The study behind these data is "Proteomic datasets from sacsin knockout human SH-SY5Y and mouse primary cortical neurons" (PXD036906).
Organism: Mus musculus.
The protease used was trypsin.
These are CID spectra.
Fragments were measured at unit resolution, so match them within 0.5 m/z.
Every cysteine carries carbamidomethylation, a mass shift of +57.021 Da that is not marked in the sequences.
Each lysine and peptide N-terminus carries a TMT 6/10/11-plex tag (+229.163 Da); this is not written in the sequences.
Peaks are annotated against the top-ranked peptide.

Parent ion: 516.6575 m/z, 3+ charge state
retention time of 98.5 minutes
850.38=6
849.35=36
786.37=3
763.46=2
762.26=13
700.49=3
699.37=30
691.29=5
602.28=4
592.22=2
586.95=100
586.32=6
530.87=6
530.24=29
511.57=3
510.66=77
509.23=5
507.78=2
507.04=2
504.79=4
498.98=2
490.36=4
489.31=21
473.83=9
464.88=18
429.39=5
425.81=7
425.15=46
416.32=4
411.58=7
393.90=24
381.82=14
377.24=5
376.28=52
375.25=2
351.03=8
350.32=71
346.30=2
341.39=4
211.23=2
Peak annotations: 350.32: y4²⁺; 376.28: y1; 377.24: y1 M+1; 381.82: b6²⁺; 393.90: y5²⁺; 416.32: b7-H2O²⁺; 425.15: b7²⁺; 429.39: y6²⁺; 464.88: b8-H2O²⁺; 473.83: b8²⁺; 489.31: y2; 490.36: y2 M+1; 510.66: precursor-H2O³⁺; 530.24: b9²⁺; 586.95: b10²⁺; 592.22: b4; 602.28: y3; 691.29: b5; 699.37: y4; 700.49: y4 M+1; 762.26: b6; 763.46: b6 M+1; 786.37: y5; 849.35: b7; 850.38: b7 M+1
Suggested sequence: GTGFVASPLLK
Match confidence: 99%
Formula: C67[13C]8H124N14[15N]2O18; Monoisotopic mass: 1546.9489 Da; Precursor mass error: +1.2 ppm; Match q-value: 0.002; Protein: Arylsulfatase B (Arsb, P50429); Protein positions: 329-339; Species: Mus musculus; Neutral mass: 1546.951 Da